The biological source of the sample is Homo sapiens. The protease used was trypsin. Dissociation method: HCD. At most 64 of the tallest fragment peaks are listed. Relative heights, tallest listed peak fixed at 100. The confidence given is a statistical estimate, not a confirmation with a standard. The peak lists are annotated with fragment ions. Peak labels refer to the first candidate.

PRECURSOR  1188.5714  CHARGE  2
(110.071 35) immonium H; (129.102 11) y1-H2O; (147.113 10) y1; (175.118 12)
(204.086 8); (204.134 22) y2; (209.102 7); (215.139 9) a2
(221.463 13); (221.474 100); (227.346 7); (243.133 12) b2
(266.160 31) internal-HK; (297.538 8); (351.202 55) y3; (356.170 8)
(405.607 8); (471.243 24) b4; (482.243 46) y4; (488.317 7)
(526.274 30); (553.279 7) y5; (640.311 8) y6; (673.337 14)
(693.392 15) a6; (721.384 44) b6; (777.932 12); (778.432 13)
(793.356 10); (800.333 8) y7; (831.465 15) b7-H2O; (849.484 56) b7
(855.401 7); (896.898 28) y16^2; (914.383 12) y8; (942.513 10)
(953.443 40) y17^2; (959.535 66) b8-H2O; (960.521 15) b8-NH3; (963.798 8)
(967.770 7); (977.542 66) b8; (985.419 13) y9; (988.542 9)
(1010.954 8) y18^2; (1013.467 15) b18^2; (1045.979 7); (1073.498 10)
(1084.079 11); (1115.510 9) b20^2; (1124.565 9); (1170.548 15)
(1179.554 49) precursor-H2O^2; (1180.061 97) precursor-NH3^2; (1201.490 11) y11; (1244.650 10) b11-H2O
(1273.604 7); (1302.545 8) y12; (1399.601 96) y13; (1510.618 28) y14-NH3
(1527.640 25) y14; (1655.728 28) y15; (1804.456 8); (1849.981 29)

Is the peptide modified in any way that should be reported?
Yes (carbamidomethylation on C15).

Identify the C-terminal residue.
Lysine (K).

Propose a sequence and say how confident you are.
ELLDLHKQPTSEANC[+57.0215]SAMFGK [0.99]

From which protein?
Sister chromatid cohesion protein PDS5 homolog A (PDS5A, Q29RF7), residues 518 to 538.

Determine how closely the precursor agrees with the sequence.
Referenced to the computed m/z of 1188.5698, the error is +1.4 ppm.